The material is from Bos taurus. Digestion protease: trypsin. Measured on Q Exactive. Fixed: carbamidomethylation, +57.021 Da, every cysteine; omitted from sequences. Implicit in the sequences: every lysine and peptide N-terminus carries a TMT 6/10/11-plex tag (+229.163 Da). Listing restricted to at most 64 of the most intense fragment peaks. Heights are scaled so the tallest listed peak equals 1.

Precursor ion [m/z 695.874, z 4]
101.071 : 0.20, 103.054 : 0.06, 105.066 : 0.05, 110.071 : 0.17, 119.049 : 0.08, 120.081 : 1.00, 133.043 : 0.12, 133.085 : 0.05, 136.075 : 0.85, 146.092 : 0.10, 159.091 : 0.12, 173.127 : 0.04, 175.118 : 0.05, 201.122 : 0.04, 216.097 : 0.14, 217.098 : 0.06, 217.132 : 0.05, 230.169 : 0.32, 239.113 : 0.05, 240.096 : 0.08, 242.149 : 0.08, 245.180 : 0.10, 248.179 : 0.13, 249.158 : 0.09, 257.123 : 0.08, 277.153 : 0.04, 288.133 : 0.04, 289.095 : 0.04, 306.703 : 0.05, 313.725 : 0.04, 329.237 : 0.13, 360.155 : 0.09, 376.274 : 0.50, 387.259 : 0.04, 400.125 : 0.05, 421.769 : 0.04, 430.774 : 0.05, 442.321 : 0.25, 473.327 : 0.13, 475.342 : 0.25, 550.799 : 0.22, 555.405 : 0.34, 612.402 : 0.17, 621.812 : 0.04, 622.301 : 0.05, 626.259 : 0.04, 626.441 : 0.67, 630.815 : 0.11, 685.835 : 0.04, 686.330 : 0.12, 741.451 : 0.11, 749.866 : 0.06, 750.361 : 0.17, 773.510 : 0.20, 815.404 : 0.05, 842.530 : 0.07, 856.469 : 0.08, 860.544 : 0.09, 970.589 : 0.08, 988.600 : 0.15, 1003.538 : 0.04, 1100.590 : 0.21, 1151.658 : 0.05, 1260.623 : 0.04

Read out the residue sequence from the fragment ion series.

Neutral mass 2779.467 Da (precursor m/z 695.874, 4+).

From a start of water plus a proton (19.018), the y ions read from the C-terminal end:
y1 376.274: +357.256 = K(+229.16)
y2 475.342: +99.068 = V
y3 612.402: +137.060 = H
y5 856.469: +244.067 = tentatively D + E, order unknown
y6 1003.538: +147.069 = F
y7 1100.590: +97.052 = P
y8 1260.623: +160.033 = C(+57.02)
Between the last y ion and the whole peptide (MH+): 1519.85 = a gap, left open

From a start of one proton (1.007), the b ions read from the N-terminal end:
b1 329.237: +328.230 = V with the terminal +229.16
b2 442.321: +113.084 = L/I
b3 555.405: +113.084 = L/I
b4 626.441: +71.036 = A
b5 773.510: +147.069 = F
b6 860.544: +87.034 = S
b7 988.600: +128.056 = Q
b8 1151.658: +163.058 = Y

The complement of y 1260.623 lies 369.20 from b 1151.658: a gap, left open

What the steps support is VLLAFSQY[gap 369.20]CPF[gap 244.067]HVK; they leave the rest open. L = Leu or Ile.

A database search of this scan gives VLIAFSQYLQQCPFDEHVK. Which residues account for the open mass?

369.20 Da is LQQ, whose residues add up to 369.201.
244.067 Da is DE, whose residues add up to 244.070.
The peptide's calculated mass is 2779.477 Da.

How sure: 0.99
Assigned peaks: {"101.071": "Q immonium", "110.071": "H immonium", "120.081": "F immonium", "133.043": "C(cam) immonium", "136.075": "Y immonium", "216.097": "internal SQ", "230.169": "intact tag", "242.149": "internal LQ", "249.158": "internal YL-CO", "257.123": "internal QQ", "277.153": "internal YL", "289.095": "internal QC", "306.703": "y3²⁺", "329.237": "b1", "360.155": "internal PFD", "376.274": "y1", "442.321": "b2", "475.342": "y2", "550.799": "y7²⁺", "555.405": "b3", "612.402": "y3", "621.812": "y8-H2O²⁺", "622.301": "y8-NH3²⁺", "626.259": "internal PFDEH", "626.441": "b4", "630.815": "y8²⁺", "685.835": "y9-H2O²⁺", "686.330": "y9-NH3²⁺", "749.866": "y10-H2O²⁺", "750.361": "y10-NH3²⁺", "773.510": "b5", "842.530": "b6-H2O", "856.469": "y5", "860.544": "b6", "970.589": "b7-H2O", "988.600": "b7", "1003.538": "y6", "1100.590": "y7", "1151.658": "b8", "1260.623": "y8"}